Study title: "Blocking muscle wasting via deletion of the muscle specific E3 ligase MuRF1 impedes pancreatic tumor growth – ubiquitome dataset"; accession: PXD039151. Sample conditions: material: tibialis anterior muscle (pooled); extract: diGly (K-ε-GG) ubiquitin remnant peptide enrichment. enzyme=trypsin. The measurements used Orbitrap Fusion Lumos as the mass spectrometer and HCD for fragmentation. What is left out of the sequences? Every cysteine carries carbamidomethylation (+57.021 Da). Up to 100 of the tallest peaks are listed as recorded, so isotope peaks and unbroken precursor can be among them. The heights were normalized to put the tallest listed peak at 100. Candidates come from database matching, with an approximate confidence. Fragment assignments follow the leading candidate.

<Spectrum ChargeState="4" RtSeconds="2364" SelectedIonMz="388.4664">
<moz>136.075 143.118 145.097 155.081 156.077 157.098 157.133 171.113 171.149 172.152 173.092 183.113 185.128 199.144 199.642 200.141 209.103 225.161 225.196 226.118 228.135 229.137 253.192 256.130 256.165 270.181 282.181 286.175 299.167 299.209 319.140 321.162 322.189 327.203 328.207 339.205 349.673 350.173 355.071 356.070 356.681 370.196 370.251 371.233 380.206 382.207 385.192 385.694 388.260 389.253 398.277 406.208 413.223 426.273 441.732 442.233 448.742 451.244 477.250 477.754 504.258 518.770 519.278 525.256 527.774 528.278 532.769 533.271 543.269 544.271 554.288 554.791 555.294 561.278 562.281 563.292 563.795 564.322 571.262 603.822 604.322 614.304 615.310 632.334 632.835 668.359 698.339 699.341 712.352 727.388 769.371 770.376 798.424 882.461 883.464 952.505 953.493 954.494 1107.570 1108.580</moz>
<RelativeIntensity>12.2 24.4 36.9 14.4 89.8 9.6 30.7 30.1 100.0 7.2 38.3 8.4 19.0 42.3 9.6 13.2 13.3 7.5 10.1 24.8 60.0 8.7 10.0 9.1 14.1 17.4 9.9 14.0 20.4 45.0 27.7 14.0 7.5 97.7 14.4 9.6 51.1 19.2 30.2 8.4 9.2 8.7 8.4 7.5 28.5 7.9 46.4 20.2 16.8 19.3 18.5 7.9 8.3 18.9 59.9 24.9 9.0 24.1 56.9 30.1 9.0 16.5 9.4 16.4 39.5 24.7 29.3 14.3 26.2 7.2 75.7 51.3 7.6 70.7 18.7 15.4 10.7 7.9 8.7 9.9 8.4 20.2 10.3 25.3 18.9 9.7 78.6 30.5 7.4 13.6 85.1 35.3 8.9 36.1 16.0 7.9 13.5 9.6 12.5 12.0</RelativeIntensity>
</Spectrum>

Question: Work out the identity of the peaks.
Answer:
  136.075 immonium Y
  143.118 int. VA-CO
  145.097 int. AT-CO
  155.081 int. AT-H2O
  156.077 y1
  157.098 int. GV
  157.133 int. AL-CO
  171.113 int. VA
  171.149 a2
  172.152 a2 13C
  173.092 int. AT
  185.128 int. AL
  199.144 b2
  209.103 int. AH
  228.135 int. VAG
  229.137 int. VAG 13C
  256.165 int. ALA
  270.181 b3
  286.175 int. TAL
  299.209 a4
  319.140 y2
  322.189 int. LAH
  327.203 b4
  328.207 b4 13C
  349.673 y4 2+
  350.173 y4 2+ 13C
  380.206 int. HK[+114.0429]
  385.192 y5 2+
  385.694 y5 2+ 13C
  398.277 a5
  406.208 int. K[+114.0429]Y
  426.273 b5
  441.732 y6 2+
  442.233 y6 2+ 13C
  451.244 int. AHK[+114.0429]
  477.250 y7 2+
  477.754 y7 2+ 13C
  518.770 y8-H2O 2+
  527.774 y8 2+
  528.278 y8 2+ 13C
  543.269 y3-H2O
  544.271 y3-H2O 13C
  554.288 y9-H2O 2+
  554.791 y9-H2O 2+ 13C
  555.294 y9-H2O 2+ 13C2
  561.278 y3
  562.281 y3 13C
  563.292 y9 2+
  563.795 y9 2+ 13C
  564.322 int. LAHK[+114.0429]
  603.822 y10-H2O 2+
  604.322 y10-H2O 2+ 13C
  614.304 int. AHK[+114.0429]Y
  615.310 int. AHK[+114.0429]Y 13C
  632.334 y11-H2O 2+
  632.835 y11-H2O 2+ 13C
  698.339 y4
  699.341 y4 13C
  769.371 y5
  770.376 y5 13C
  882.461 y6
  883.464 y6 13C
  953.493 y7
  954.494 y7 13C
  1107.570 y9-H2O
  1108.580 y9-H2O 13C

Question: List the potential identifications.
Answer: VVAGVATALAHK[+114.0429]YH [0.99]

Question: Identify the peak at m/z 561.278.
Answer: The identity of the m/z 561.278 peak is y3: the last 3 residues (KYH), charge 1+.

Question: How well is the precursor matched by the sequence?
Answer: theoretical_mz=388.4664; error=0.0 ppm.

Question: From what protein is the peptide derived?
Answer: Hemoglobin subunit beta-2 (Hbb-b2, P02089), residues 134 to 147; it is shared, with other genes numbering 3.